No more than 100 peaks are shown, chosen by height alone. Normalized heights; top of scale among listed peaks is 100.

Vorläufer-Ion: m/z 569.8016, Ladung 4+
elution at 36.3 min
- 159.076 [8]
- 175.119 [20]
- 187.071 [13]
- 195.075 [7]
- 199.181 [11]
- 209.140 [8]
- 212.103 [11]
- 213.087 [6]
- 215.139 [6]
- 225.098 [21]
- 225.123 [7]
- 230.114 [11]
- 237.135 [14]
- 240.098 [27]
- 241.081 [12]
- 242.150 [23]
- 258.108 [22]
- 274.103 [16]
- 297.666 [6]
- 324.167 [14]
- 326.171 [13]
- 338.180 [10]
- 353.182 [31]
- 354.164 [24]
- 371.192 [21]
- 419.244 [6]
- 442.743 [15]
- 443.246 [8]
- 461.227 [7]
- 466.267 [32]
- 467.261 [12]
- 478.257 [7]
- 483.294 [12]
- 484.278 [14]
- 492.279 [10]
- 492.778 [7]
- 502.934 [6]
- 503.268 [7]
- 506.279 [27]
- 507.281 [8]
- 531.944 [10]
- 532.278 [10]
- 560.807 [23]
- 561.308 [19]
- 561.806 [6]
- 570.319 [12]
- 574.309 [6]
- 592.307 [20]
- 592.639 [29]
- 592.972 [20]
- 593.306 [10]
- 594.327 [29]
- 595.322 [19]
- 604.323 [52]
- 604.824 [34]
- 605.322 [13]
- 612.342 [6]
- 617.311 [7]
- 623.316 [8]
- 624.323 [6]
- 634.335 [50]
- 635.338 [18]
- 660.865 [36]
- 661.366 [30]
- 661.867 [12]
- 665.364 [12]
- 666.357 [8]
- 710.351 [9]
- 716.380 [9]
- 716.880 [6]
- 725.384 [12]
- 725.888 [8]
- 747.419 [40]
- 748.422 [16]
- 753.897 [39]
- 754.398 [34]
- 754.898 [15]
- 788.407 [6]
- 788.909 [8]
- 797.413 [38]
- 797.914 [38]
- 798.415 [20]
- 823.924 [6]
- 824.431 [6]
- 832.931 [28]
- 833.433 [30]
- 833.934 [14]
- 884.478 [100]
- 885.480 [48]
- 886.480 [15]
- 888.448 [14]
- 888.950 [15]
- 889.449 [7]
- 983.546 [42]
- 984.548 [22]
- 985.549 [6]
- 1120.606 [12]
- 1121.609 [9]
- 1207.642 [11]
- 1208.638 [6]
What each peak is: 175.119 y1, 419.244 y3, 506.279 y4, 634.335 y5, 747.419 y6, 884.478 y7, 442.743 y7++, 983.546 y8, 492.279 y8++, 1120.606 y9, 560.807 y9++, 1207.642 y10, 604.323 y10++, 660.865 y11++, 725.384 y12++, 753.897 y13++, 502.934 y13+++, 797.413 y14++, 531.944 y14+++, 832.931 y15++, 258.108 b2, 371.192 b3, 484.278 b4, 612.342 b5, 617.311 y5-NH3, 595.322 y10-H2O++, 716.380 y12-H2O++, 788.407 y14-H2O++, 823.924 y15-H2O++, 888.448 y16-NH3++, 240.098 b2-H2O, 241.081 b2-NH3, 353.182 b3-H2O, 354.164 b3-NH3, 466.267 b4-H2O, 594.327 b5-H2O, 665.364 b6-H2O, 230.114 a2, 159.076 AS internal, 187.071 GE internal, 209.140 HV-CO internal, 225.098 SH internal, 237.135 HV internal, 242.150 LQ internal, 274.103 SGE internal, 324.167 SHV internal, 338.180 LSH internal, 461.227 SHVH internal, 443.246 y7++ isotope, 492.778 y8++ isotope, 503.268 y13+++ isotope, 507.281 y4 isotope, 532.278 y14+++ isotope, 561.308 y9++ isotope, 561.806 y9++ 2nd isotope, 604.824 y10++ isotope, 605.322 y10++ 2nd isotope, 635.338 y5 isotope, 661.366 y11++ isotope, 661.867 y11++ 2nd isotope, 716.880 y12-H2O++ isotope, 725.888 y12++ isotope, 748.422 y6 isotope, 754.398 y13++ isotope, 754.898 y13++ 2nd isotope, 788.909 y14-H2O++ isotope, 797.914 y14++ isotope, 798.415 y14++ 2nd isotope, 824.431 y15-H2O++ isotope, 833.433 y15++ isotope, 833.934 y15++ 2nd isotope, 885.480 y7 isotope, 886.480 y7 2nd isotope, 888.950 y16-NH3++ isotope, 889.449 y16-NH3++ 2nd isotope, 984.548 y8 isotope, 985.549 y8 2nd isotope, 1121.609 y9 isotope, 1208.638 y10 isotope
Proposed peptide: QEILQASGELSHVHIQSMLR
Match confidence: confident
Mods: none
Molecular formula: C97H162N30O31S
Mass error: +1.3 ppm
Backbone bonds with an ion: 17 of 19
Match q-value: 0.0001

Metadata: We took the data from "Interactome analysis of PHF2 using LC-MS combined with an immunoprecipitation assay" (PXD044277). Species of origin: Homo sapiens. Sample conditions: strain: HepG2; material: cells; genotype: overexpression of Flag/SBP-tagged PHF2; extract: streptavidin affinity pull-down; treatment: bait: Flag/SBP-PHF2. Proteins were proteolysed with trypsin. The measurements used Q Exactive as the mass spectrometer and HCD for fragmentation.